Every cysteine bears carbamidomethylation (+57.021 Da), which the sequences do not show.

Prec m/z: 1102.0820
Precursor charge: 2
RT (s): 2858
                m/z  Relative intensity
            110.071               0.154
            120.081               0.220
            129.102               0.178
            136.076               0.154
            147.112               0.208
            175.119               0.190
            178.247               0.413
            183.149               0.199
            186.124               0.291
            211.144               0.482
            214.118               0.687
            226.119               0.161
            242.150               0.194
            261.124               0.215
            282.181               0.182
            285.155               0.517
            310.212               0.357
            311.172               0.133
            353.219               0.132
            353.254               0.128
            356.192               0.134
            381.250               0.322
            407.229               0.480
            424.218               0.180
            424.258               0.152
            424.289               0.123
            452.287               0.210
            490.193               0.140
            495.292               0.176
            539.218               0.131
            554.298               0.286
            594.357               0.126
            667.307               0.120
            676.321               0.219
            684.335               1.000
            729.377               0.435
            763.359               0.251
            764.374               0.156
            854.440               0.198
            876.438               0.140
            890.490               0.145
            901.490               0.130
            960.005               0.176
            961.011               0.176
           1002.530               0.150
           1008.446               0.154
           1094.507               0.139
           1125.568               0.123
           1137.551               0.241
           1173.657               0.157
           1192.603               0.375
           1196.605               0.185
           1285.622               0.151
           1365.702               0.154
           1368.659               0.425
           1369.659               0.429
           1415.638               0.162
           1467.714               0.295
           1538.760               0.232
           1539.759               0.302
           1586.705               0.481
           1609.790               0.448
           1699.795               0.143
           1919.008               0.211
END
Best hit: NVAPLVAAVGDGHTALYFPYK
Estimated confidence: firm, 99%
Modifications: none
Formula: C104H155N25O28
Precursor mass error: +1.0 ppm
Stretches of unproven order: N1-V2, P4-L5, G10-D11, G12-H13, A15-Y17, P19-Y20
Peaks accounted for: y1 +K 147.11, y3 +PY 407.23, y4 +F 554.30, y7 +ALY 901.49, y8 +T 1002.53, y10 +GH 1196.61, y12 +GD 1368.66, y13 +V 1467.71, y14 +A 1538.76, y15 +A 1609.79, y18 +PLV 1919.01, y18 2+ 960.01, b2 +NV 214.12, b3 +A 285.16, b5 +PL 495.29, b6 +V 594.36, y1-H2O 129.10, y12-NH3 2+ 676.32, a2 186.12, VAA internal 242.15, APL internal 282.18, PLV internal 310.21, VAPL internal 381.25, PLVAA internal 452.29, immonium H 110.07, immonium F 120.08, immonium Y 136.08, y12 13C 1369.66, y14 13C 1539.76

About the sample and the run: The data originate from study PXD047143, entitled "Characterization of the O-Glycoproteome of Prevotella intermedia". Sample organism: Prevotella intermedia ATCC 25611 = DSM 20706. Cells lysed and fractionated; SDS-PAGE into 12 gel segments, in-gel trypsin digestion; Dionex UHPLC with Orbitrap Fusion Lumos, FAIMS, HCD/CID/ETD/EThcD. The sample: strain: ATCC 25611. Proteins were digested with trypsin. Measured on Orbitrap Fusion Lumos.